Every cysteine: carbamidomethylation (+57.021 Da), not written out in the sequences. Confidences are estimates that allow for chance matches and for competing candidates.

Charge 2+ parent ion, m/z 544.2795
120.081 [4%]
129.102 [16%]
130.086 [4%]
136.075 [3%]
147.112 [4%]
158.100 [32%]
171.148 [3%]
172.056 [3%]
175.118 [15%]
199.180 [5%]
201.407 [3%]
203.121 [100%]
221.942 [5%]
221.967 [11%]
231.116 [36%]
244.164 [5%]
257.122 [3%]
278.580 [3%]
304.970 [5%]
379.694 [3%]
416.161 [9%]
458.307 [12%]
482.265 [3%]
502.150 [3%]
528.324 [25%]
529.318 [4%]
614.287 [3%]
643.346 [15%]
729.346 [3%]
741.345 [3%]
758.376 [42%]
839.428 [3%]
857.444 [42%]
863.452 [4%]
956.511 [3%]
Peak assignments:
175.118 → y1
857.444 → y7
956.511 → y8
231.116 → b2
839.428 → y7-H2O
203.121 → a2
Best candidate: MVQPITDQR (85%); anything else (15%)
Mods: none; Formula: C45H78N14O15S; Matched intensity: 46%; Backbone bonds with an ion: 3 of 8; Taxon: Mus musculus; Observed mass: 1086.544 Da

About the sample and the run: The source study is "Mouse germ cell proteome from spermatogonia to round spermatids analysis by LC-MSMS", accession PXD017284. This one is from Mus musculus. The sample: material: male germ cells; fraction: fraction 4. Digest: trypsin. For these measurements the instrument was Q Exactive HF and fragmentation was done by HCD.